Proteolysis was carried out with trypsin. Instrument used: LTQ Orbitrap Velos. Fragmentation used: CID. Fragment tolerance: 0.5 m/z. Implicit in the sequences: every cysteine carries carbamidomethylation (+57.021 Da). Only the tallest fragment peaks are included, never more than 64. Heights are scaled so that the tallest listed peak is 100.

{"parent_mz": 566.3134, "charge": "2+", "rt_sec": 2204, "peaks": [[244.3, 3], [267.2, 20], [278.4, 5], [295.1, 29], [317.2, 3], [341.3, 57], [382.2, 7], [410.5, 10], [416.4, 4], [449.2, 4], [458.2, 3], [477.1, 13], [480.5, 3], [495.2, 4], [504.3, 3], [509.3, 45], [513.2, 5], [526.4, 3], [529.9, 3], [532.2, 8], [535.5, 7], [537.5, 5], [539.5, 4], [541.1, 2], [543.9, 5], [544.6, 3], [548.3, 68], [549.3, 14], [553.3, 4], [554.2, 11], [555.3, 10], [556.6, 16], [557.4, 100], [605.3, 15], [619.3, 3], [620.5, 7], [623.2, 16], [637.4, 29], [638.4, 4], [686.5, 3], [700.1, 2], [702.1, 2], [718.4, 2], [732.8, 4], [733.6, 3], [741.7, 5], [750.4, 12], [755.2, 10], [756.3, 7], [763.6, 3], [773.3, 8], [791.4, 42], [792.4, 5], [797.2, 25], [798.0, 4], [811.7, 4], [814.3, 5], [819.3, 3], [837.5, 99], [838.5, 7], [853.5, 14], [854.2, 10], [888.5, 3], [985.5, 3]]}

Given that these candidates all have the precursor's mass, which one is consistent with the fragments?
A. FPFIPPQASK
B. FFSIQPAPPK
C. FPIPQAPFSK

Chosen: B (FFSIQPAPPK). The b and y ion matches total 2 for A, 13 for B and 2 for C.

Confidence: confident, 99%
Fragment assignments:
y2+ 244.3
a2+ 267.2
b2+ 295.1
y3+ 341.3
b3+ 382.2
b4-H2O+ 477.1
b4+ 495.2
y5+ 509.3
parent-H2O++ 557.4
b5-H2O+ 605.3
y6-H2O+ 619.3
b5+ 623.2
y6+ 637.4
y6+ isotope 638.4
y7+ 750.4
b7-H2O+ 773.3
b7+ 791.4
b7+ isotope 792.4
y8+ 837.5
y8+ isotope 838.5
b8+ 888.5
b9+ 985.5